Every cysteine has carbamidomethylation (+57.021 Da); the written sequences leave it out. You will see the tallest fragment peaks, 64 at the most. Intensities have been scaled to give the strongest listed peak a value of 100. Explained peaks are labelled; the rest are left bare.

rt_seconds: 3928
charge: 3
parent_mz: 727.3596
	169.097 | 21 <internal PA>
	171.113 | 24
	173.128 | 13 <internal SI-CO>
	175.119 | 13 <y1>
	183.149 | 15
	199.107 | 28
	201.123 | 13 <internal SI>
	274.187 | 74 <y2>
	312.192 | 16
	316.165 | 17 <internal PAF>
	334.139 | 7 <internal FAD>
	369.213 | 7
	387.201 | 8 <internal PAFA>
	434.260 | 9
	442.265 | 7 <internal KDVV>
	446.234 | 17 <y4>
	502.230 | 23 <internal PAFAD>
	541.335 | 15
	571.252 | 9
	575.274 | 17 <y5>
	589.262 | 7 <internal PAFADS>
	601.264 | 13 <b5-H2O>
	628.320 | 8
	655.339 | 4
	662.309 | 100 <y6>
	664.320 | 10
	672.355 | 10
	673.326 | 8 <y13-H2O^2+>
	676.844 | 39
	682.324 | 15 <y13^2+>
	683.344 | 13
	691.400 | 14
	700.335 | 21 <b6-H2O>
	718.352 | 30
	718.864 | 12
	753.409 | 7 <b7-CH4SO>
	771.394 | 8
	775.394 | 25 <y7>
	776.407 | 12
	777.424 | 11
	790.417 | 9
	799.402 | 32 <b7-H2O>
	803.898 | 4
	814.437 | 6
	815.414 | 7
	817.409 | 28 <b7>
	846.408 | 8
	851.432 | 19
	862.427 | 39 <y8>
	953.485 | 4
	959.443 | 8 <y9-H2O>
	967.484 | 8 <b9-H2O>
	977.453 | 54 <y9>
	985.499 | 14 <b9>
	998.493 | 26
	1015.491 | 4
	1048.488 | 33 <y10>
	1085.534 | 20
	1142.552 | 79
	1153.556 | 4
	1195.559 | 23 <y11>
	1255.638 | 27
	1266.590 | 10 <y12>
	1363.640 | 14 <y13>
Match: EM[+15.9949]KDVVVPAFADSISEGDVR
Conf.: firm
Also possible: n/a
Formula: C93H150N24O34S; Precursor error: +4.7 ppm; Cleavages seen: 12 of 19; Specificity: one end was not made by the enzyme

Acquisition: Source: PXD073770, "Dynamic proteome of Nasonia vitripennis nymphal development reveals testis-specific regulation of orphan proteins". Sample from Nasonia vitripennis. The sample was digested using trypsin. Spectra were acquired on Q Exactive HF.